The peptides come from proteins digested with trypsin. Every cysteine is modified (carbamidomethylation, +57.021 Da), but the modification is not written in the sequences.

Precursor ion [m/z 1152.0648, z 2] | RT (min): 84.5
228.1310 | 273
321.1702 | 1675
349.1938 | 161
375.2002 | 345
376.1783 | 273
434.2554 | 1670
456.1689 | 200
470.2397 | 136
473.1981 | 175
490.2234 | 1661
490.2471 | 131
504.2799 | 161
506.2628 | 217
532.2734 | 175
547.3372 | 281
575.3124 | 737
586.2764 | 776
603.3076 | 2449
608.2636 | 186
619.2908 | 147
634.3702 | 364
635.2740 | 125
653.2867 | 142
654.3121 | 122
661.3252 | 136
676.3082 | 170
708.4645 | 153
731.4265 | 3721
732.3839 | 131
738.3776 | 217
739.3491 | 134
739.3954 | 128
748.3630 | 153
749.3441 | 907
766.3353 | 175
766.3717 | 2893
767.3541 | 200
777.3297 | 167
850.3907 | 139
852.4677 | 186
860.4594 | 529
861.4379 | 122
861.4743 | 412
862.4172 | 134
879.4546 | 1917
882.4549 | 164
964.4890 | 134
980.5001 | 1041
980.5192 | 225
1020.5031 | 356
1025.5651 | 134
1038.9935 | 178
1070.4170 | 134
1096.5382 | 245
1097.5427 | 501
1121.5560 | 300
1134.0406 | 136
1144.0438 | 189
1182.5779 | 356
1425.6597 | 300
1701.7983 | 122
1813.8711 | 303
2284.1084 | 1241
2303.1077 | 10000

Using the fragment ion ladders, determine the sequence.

Precursor neutral mass is 2302.115 Da (m/z 1152.0648, charge state 2+).

With water plus a proton (19.018) as the starting point, the y ladder from the C-terminus reads:
y ion 321.1702: +302.1524 = a stretch of undetermined residues
y ion 434.2554: +113.0852 = L/I
y ion 547.3372: +113.0818 = L/I
y ion 634.3702: +87.0330 = S
y ion 731.4265: +97.0563 = P
y ion 860.4594: +129.0329 = E
y ion 1020.5031: +160.0437 = C(+57.02)
y ion 1121.5560: +101.0529 = T
Whole peptide (MH+) minus the last y ion: 1181.57 = a stretch of undetermined residues

b series, N-terminal residue first, counted from a proton (1.007):
b2 228.1310: +227.1237 = possibly A + R, or L/I + N, or Q + V
b3 375.2002: +147.0692 = F
b4 490.2234: +115.0232 = D
b5 603.3076: +113.0842 = L/I
b6 766.3717: +163.0641 = Y
b7 879.4546: +113.0829 = L/I
b8 980.5001: +101.0455 = T
b10 1182.5779: +202.0778 = possibly A + M, or D + S, or T + T

That gives [gap 227.1237]FDLYLT[gap 202.0778]TCEPSLL[gap 302.1524]; these steps do not settle the rest. Read L as L or I.

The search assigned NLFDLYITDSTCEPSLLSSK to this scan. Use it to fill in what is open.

NL weighs 227.127, for the gap of 227.1237.
DS weighs 202.059, for the gap of 202.0778.
SSK weighs 302.159, for the gap of 302.1524.
Whole peptide: calculated 2302.104 Da, measured 2302.115.

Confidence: fairly confident
Fragment ions: 321.1702 -> y3 | 434.2554 -> y4 | 547.3372 -> y5 | 634.3702 -> y6 | 731.4265 -> y7 | 860.4594 -> y8 | 1020.5031 -> y9 | 1121.5560 -> y10 | 1813.8711 -> y16 | 228.1310 -> b2 | 375.2002 -> b3 | 490.2234 -> b4 | 603.3076 -> b5 | 766.3717 -> b6 | 879.4546 -> b7 | 980.5001 -> b8 | 1182.5779 -> b10 | 653.2867 -> y12-H2O^2+ | 473.1981 -> b4-NH3 | 586.2764 -> b5-NH3 | 748.3630 -> b6-H2O | 749.3441 -> b6-NH3 | 861.4379 -> b7-H2O | 862.4172 -> b7-NH3 | 575.3124 -> a5 | 738.3776 -> a6